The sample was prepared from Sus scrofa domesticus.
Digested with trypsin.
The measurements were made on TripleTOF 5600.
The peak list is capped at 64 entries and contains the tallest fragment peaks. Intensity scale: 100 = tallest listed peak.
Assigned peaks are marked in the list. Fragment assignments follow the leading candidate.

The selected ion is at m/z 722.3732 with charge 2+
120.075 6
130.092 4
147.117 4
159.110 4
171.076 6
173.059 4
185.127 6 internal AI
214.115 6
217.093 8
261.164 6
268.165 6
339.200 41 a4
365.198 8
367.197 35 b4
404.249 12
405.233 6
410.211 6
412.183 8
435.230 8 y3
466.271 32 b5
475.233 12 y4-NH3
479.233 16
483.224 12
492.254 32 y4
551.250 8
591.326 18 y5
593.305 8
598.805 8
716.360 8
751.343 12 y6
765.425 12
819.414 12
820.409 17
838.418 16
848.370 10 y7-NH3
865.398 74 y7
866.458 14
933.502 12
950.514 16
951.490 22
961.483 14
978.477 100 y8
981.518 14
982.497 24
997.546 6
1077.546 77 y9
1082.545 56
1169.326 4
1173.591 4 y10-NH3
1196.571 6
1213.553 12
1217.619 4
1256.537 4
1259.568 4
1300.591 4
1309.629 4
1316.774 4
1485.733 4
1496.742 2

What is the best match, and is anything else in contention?
1. [-17.0265]-QAAIVLNC[+57.0215]VGPYR	confident

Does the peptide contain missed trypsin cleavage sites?
None.